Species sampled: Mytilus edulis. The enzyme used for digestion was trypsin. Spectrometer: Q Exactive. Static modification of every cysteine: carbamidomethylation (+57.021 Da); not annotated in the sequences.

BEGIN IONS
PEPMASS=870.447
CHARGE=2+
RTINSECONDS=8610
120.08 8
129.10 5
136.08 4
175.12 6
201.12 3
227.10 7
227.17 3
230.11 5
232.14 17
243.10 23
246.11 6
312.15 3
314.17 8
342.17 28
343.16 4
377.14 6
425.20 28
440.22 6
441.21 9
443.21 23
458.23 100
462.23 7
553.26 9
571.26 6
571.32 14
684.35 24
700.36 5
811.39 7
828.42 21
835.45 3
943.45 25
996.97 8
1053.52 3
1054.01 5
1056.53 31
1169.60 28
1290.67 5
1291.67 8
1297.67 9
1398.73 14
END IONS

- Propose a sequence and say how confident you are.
  (ac)-AEVTQLLDQEIPEGR
Assignment confidence: confident, 99%

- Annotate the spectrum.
  y(1) 175.12, internal-VT 201.12, internal-PE 227.10, internal-LL 227.17, internal-TQ 230.11, y(2) 232.14, b(2) 243.10, a(3) 314.17, b(3) 342.17, b(4)-H2O 425.20, y(4)-H2O 440.22, y(4)-NH3 441.21, b(4) 443.21, y(4) 458.23, b(5)-H2O 553.26, y(5) 571.32, b(6) 684.35, y(6) 700.36, y(7)-NH3 811.39, y(7) 828.42, y(8) 943.45, y(9) 1056.53, y(10) 1169.60, y(11) 1297.67, y(12) 1398.73

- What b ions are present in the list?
  b2, b3, b4 and b6.